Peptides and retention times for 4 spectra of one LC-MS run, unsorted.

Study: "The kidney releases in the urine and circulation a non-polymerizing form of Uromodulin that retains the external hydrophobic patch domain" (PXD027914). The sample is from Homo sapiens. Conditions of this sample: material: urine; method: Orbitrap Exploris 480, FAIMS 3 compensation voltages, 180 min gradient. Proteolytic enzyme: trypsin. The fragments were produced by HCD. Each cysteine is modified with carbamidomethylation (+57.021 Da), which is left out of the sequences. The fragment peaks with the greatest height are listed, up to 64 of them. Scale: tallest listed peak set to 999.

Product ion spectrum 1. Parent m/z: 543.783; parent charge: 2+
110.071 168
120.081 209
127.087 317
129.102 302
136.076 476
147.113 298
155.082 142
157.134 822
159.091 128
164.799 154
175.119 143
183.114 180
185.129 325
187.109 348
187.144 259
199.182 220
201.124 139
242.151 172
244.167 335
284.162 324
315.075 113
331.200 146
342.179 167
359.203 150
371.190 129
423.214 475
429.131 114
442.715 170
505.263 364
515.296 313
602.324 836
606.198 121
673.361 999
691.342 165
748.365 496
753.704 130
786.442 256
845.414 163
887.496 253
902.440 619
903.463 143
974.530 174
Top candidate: ALGPGWSSSPK
Confidence: near certain, 99%
Peak assignments: 157.134 [a2] | 902.440 [y9] | 748.365 [y7] | 423.214 [y8(2+)] | 505.263 [y5] | 244.167 [y2] | 185.129 [b2] | 129.102 [y1-18] | 147.113 [y1] | 242.151 [b3] | 442.715 [y9-18(2+)] | 691.342 [y6] | 845.414 [y8] | 331.200 [y3] | 159.091 [W immonium]
tR = 34.5 min

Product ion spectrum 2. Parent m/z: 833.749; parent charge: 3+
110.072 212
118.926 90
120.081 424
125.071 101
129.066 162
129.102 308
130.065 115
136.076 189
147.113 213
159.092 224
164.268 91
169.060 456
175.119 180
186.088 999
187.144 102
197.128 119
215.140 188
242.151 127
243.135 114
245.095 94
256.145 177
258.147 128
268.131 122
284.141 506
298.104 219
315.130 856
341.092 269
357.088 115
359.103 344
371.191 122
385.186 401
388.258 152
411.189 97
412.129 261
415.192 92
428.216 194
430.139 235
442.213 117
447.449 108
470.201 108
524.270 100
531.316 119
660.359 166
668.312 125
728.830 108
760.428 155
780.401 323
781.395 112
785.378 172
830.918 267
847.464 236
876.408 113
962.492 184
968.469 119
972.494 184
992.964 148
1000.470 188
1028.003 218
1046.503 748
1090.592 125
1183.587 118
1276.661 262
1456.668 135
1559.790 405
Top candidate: GQELQPWTPADWKDSPQFLQK
Confidence: near certain, 99%
Peak assignments: 186.088 [b2] | 315.130 [b3] | 284.141 [PW internal] | 169.060 [b2-17] | 120.081 [F immonium] | 1559.790 [y13] | 385.186 [PWT internal] | 780.401 [y13(2+)] | 129.102 [y1-18] | 830.918 [y14(2+)] | 1276.661 [y10] | 847.464 [y7] | 159.092 [W immonium] | 298.104 [b3-17] | 1028.003 [y17-17(2+)] | 147.113 [y1] | 428.216 [b4] | 215.140 [EL-28 internal] | 962.492 [y8] | 972.494 [y16(2+)] | 256.145 [PW-28 internal] | 760.428 [y6] | 388.258 [y3] | 258.147 [y2-17] | 242.151 [LQ internal] | 1090.592 [y9] | 371.191 [QEL internal] | 243.135 [EL internal] | 470.201 [PADW internal] | 411.189 [b4-17]
tR = 100.0 min

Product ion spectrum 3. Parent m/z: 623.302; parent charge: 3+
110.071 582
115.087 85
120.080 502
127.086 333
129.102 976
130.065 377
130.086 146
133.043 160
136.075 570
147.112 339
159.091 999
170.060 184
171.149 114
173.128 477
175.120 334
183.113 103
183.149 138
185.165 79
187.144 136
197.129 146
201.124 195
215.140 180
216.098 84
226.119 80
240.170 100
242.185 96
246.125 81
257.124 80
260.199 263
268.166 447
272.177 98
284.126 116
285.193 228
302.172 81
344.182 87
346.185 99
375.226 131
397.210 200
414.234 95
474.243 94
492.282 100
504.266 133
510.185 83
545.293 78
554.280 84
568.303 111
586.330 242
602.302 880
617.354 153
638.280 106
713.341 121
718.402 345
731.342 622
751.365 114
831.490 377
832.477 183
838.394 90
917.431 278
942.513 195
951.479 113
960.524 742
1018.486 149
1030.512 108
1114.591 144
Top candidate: SIKYWCLWEGAQNGR
Confidence: near certain, 99%
Peak assignments: 159.091 [W immonium] | 602.302 [y6] | 731.342 [y7] | 136.075 [Y immonium] | 173.128 [a2] | 175.120 [y1] | 917.431 [y8] | 201.124 [b2] | 133.043 [C(cam) immonium] | 713.341 [y7-18] | 951.479 [b7] | 1030.512 [y9] | 638.280 [KYWC internal] | 183.113 [b2-18] | 492.282 [b4] | 346.185 [y3] | 474.243 [y4] | 838.394 [b6] | 510.185 [YWC internal] | 257.124 [GAQ internal]
tR = 77.9 min

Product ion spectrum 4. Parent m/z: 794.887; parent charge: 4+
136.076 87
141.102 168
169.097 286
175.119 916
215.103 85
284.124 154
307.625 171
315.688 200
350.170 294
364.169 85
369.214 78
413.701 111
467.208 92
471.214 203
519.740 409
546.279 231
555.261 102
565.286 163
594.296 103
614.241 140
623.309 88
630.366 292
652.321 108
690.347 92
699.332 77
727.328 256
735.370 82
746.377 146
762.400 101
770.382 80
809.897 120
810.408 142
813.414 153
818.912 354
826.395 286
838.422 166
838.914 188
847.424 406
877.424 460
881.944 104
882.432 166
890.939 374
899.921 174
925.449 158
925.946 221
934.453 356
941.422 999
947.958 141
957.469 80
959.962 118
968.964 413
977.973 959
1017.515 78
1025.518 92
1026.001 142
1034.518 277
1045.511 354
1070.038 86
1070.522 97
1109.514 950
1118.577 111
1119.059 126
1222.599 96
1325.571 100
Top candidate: RYM(+15.99)M(+15.99)IVDPAISSSGPAGSYRPYDEGLRR
Confidence: near certain, 99%
Peak assignments: 941.422 [b7] | 977.973 [y18(2+)] | 1109.514 [b9] | 175.119 [y1] | 877.424 [b7-64] | 968.964 [y18-18(2+)] | 519.740 [b8(2+)] | 847.424 [y15(2+)] | 890.939 [y16(2+)] | 934.453 [y17(2+)] | 818.912 [y14(2+)] | 1045.511 [b9-64] | 630.366 [y5] | 826.395 [b6] | 169.097 [PA internal] | 1034.518 [y19(2+)] | 727.328 [b5] | 546.279 [y14(3+)] | 925.946 [y17-17(2+)] | 471.214 [b7(2+)] | 315.688 [y5(2+)] | 838.914 [y15-17(2+)] | 307.625 [b4(2+)] | 141.102 [PA-28 internal] | 882.432 [y16-17(2+)] | 838.422 [y15-18(2+)] | 565.286 [y15(3+)] | 925.449 [y17-18(2+)] | 284.124 [DPA internal] | 1026.001 [y19-17(2+)] | 810.408 [y14-17(2+)] | 614.241 [b4] | 413.701 [b6(2+)] | 652.321 [y18(3+)] | 881.944 [y16-18(2+)] | 594.296 [y16(3+)] | 555.261 [b9(2+)] | 762.400 [b6-64] | 1222.599 [b10] | 1025.518 [y19-18(2+)] | 467.208 [b3] | 623.309 [y17(3+)] | 136.076 [Y immonium] | 1070.038 [y20(2+)] | 364.169 [b5(2+)] | 215.103 [VD internal] | 770.382 [y13(2+)] | 369.214 [PAIS internal] | 699.332 [a5]
tR = 58.5 min